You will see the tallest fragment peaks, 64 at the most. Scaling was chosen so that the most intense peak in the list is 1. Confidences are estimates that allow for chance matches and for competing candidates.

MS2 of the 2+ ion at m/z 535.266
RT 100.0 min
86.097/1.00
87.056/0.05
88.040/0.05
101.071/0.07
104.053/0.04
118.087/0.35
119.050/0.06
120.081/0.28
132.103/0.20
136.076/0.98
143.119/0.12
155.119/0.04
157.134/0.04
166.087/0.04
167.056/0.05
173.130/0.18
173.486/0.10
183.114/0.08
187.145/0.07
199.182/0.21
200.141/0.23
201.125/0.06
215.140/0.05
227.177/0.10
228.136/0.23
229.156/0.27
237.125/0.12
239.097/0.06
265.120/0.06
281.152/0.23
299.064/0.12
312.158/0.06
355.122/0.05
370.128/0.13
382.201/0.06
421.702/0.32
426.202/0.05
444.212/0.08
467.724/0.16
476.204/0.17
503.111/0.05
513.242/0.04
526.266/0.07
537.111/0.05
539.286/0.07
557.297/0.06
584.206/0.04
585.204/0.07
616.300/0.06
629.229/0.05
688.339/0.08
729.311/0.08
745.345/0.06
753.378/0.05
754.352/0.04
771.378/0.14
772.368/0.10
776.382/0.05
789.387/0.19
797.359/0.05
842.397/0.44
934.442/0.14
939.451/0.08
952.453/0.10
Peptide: NLDTLMTYV
Certainty: 75%
Other candidates: DEKAIMTYV, 25%
Assigned peaks (top candidate):
86.097: imm. L/I
87.056: a1
88.040: imm. D
104.053: imm. M
118.087: y1
136.076: imm. Y
187.145: internal TL-CO
200.141: a2
215.140: internal TL
228.136: b2
237.125: internal TY-CO
265.120: internal TY
281.152: y2
382.201: y3
426.202: b4-H2O
444.212: b4
513.242: y4
526.266: precursor-H2O^2
539.286: b5-H2O
557.297: b5
688.339: b6
771.378: b7-H2O
789.387: b7
842.397: y7
934.442: b8-H2O
952.453: b8

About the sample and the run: The sample was taken from Homo sapiens. Sample details: run type: fraction series; strain: SK-N-MC expressing HLA-A*02:01; material: cells; health: Ewing sarcoma; treatment: interferon gamma; dose: 100 IU/mL; time: 24 h; extract: HLA class I peptides (bb7.2 immunoprecipitation); fraction: 2. The spectra come from peptides that were not subjected to protease digestion. Instrument: Orbitrap Fusion (fragmentation by HCD).